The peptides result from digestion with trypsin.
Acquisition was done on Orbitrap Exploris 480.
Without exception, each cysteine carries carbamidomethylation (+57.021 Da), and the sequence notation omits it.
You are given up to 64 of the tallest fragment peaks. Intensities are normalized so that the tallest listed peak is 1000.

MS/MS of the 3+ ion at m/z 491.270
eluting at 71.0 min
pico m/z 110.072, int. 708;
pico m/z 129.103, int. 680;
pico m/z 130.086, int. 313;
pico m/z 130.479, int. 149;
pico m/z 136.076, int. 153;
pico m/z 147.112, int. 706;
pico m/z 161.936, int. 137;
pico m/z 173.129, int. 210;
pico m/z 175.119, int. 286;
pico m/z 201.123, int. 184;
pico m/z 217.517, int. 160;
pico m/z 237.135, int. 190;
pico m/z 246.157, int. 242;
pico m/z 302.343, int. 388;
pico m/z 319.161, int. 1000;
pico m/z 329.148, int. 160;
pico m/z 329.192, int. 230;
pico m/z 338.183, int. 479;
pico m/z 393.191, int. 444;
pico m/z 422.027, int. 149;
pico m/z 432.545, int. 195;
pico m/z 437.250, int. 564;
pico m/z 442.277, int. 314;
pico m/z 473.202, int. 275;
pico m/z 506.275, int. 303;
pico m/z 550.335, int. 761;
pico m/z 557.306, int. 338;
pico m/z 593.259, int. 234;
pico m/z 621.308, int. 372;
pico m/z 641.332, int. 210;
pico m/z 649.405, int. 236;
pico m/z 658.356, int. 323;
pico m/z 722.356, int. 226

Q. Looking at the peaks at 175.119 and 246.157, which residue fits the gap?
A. Difference 71.038, in line with alanine (A) (residue mass 71.037).

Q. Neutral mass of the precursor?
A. A neutral mass of 1470.788 Da follows from (m/z − 1.00728) × 3.

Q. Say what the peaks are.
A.
- imm. H, 110.072
- a2, 173.129
- y1, 175.119
- b2, 201.123
- internal-HV, 237.135
- y2, 246.157
- y3-CH4SO, 329.192
- b3, 338.183
- y3, 393.191
- b4, 437.250
- y4-CH4SO, 442.277
- y4, 506.275
- b5, 550.335
- y5-CH4SO, 557.306
- y5, 621.308
- b6, 649.405
- y6-CH4SO, 658.356
- y6, 722.356

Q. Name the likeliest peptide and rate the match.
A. SLHVLVTTDLM[+15.9949]AR
Match probability: 99%

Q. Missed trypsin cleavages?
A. None.

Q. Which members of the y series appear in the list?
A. y1, y2, y3, y4, y5 and y6.